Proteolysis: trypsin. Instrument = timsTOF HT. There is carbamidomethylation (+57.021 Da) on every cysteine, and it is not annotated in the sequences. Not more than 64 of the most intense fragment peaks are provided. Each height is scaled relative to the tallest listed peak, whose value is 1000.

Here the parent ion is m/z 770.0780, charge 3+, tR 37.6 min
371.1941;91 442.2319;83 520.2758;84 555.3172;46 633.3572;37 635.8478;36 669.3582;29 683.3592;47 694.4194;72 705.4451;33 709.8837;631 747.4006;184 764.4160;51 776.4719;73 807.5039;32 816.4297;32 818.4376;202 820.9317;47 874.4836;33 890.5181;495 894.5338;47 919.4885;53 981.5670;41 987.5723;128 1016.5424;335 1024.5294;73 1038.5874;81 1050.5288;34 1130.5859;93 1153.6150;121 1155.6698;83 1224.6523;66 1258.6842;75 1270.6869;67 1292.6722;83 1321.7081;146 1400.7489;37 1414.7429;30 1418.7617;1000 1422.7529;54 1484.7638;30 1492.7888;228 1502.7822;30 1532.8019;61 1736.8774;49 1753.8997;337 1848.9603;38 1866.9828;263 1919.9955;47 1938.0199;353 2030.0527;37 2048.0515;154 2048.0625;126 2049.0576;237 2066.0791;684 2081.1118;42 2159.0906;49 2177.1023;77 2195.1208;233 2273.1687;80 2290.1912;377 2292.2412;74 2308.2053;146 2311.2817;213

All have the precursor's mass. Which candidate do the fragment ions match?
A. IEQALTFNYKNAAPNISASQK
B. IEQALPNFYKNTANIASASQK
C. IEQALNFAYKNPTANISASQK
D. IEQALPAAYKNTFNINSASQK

It is C, IEQALNFAYKNPTANISASQK. Matched b and y ions by option: 11 for A, 10 for B, 21 for C and 10 for D.

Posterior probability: 99%
Annotation:
371.1941 b3
442.2319 b4
520.2758 y5
555.3172 b5
633.3572 y6
669.3582 b6
747.4006 y7
816.4297 b7
818.4376 y8
919.4885 y9
1016.5424 y10
1024.5294 y19-18^2
1050.5288 b9
1130.5859 y11
1258.6842 y12
1292.6722 b11
1492.7888 y14
1736.8774 y16-17
1753.8997 y16
1848.9603 y17-18
1866.9828 y17
1919.9955 y18-18
1938.0199 y18
2048.0515 y19-18
2049.0576 y19-17
2066.0791 y19
2177.1023 y20-18
2195.1208 y20
2308.2053 precursor
Probable co-eluting peptide: VKVQHIANPPADGSSIAYTLVK, charge 3, m/z 770.09; its peaks: y6 694.4194, b6 705.4451, y7 807.5039, y8 894.5338, y9 981.5670, b9 987.5723, y10 1038.5874, y11 1153.6150, b11 1155.6698, y12 1224.6523, y13 1321.7081, b14 1414.7429, y14 1418.7617, y15 1532.8019, y20 2081.1118